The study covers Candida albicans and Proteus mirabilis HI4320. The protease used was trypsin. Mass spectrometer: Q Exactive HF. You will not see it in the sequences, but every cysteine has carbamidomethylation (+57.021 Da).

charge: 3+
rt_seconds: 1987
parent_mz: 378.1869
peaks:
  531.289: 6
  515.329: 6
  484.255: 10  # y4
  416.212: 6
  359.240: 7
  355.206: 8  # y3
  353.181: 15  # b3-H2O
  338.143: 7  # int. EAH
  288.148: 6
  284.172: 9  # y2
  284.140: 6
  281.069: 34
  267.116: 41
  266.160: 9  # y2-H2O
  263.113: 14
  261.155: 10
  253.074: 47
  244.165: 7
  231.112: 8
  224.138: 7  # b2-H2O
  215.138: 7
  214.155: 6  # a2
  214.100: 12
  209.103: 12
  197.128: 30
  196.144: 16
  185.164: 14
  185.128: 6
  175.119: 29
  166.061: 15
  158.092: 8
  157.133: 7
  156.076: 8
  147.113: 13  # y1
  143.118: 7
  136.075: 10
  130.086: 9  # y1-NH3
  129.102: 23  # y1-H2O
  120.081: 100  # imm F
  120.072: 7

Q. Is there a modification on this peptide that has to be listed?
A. No, nothing to report.

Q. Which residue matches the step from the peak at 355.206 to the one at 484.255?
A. A residue mass of 129.043, that of glutamate (E), matches the observed gap of 129.049.

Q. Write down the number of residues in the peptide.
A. 9 residues.

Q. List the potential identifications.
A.
#1 QLEFMEAHK | firm, 99%

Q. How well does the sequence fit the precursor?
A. The calculated m/z equals 378.1867; accordingly, the error equals +0.5 ppm.

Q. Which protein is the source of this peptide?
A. Glycosyl transferase (PMI3196, B4F152, Proteus mirabilis), residues 106 to 114.